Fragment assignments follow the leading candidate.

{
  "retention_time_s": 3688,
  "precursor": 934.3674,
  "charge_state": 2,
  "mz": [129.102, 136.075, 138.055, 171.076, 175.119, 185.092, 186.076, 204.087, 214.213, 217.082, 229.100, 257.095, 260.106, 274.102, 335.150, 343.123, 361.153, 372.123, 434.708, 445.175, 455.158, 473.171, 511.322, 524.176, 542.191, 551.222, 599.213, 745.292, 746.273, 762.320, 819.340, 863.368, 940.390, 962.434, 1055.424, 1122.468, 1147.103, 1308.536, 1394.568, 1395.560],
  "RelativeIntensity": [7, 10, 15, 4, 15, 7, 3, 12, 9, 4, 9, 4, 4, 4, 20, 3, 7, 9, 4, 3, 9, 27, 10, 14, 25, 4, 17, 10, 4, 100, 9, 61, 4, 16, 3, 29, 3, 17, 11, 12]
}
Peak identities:
762.320 → y6
863.368 → y7
1122.468 → y9
473.171 → b4
542.191 → b5-H2O
335.150 → y2
599.213 → b6-H2O
1308.536 → y11
962.434 → y8
175.119 → y1
1395.560 → y12
745.292 → y6-NH3
455.158 → b4-H2O
229.100 → a2
372.123 → b3
361.153 → int. C(+57.02)VT
257.095 → b2
746.273 → b7
217.082 → int. DT
274.102 → int. SGE
551.222 → y4
260.106 → int. C(+57.02)V
445.175 → a4
Peptide matches: {"C(+39.99)IDTSGEC(+57.02)VTPNSEC(+57.02)R": 0.75, "another sequence or form": 0.25}

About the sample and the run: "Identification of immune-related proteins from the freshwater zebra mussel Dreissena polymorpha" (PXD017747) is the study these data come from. Species of origin: Dreissena polymorpha. The digesting enzyme was trypsin. Data were collected on Q Exactive HF.